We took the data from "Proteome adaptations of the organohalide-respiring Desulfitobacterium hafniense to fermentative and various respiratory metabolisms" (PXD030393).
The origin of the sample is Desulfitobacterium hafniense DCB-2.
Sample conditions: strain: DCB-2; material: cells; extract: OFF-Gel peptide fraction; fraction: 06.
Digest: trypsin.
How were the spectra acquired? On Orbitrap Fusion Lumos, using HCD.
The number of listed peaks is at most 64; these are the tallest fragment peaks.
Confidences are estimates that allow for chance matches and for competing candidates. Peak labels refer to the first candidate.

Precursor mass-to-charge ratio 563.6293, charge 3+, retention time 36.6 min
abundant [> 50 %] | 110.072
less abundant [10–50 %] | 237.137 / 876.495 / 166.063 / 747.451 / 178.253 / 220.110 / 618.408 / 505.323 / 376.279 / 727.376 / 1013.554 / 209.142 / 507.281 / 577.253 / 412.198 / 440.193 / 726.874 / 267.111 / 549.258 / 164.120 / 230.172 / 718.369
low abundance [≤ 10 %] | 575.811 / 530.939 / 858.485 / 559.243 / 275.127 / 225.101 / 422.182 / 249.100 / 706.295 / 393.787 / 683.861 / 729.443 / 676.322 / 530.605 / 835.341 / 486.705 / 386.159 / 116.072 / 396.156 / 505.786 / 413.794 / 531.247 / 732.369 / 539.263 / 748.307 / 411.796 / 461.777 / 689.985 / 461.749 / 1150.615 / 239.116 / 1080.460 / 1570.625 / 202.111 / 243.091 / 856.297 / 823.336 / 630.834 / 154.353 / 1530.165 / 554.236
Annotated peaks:
ion	m/z
y1 +K(tmt)	376.279
y2 +E	505.323
y3 +L	618.408
y4 +E	747.451
y5 +E	876.495
y6 +H	1013.554
y6++	507.281
y7 +H	1150.615
y7++	575.811
y10++ +SSQ	726.874
y11+++ +H	530.605
b2 +VH	237.137
b5 +SSQ	539.263
b6 +H	676.322
y4-H2O	729.443
y5-H2O	858.485
y8-H2O++	630.834
a2	209.142
internal HS	225.101
internal HE-CO	239.116
internal HE-H2O	249.100
internal HE	267.111
internal HH	275.127
internal HEE	396.156
internal HSSQ	440.193
imm. H	110.072
whole tag	230.172
y11+++ iso1	530.939
y10++ iso1	727.376
Rank 1: VHSSQHHEELEK(tmt) (near certain, 99%)
Formula: C69[13C]4H114N21[15N]O24 | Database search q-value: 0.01 | Taxon: Desulfitobacterium hafniense | Precursor neutral mass: 1687.866 Da | Residues the ladder does not order: S3-Q5